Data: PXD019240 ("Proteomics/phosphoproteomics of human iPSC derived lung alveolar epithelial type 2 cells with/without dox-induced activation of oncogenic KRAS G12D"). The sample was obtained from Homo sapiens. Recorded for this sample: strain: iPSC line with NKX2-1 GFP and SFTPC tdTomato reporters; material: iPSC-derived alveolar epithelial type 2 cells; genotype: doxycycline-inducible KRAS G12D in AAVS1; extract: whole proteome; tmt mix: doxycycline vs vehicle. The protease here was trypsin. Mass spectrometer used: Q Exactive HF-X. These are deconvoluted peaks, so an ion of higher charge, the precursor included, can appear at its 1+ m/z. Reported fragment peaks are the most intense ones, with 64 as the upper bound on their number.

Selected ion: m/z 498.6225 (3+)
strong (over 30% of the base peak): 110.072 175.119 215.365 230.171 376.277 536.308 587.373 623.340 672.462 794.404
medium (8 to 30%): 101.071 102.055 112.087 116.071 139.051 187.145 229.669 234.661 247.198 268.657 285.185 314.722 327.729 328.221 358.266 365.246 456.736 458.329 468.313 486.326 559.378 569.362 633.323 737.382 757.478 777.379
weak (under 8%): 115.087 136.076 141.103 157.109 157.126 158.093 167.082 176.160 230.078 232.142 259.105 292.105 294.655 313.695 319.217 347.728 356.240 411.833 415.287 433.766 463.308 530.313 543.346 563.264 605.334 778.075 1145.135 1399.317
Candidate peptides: {"[TMT6plex]-KQTIGNSC[Carbamidomethyl]K[TMT6plex]": 0.60, "K[TMT6plex]QTIGNSC[Carbamidomethyl]K[TMT6plex]": 0.40}
Source protein: Eukaryotic translation initiation factor 5 (EIF5, P55010) | Precursor neutral mass: 1492.846 Da
Marked peaks, assuming the first:
- y1, 376.277
- y2, 536.308
- y2 2+, 268.657
- y3, 623.340
- y4, 737.382
- y5, 794.404
- b1, 358.266
- b2, 486.326
- b3, 587.373
- b5, 757.478
- y3-H2O, 605.334
- y5-NH3, 777.379
- b2-H2O, 468.313
- b2-H2O 2+, 234.661
- b3-H2O, 569.362
- b3-H2O 2+, 285.185
- a2, 458.329
- a3, 559.378
- internal-GNS, 259.105
- imm Q, 101.071
- tag ion, 230.171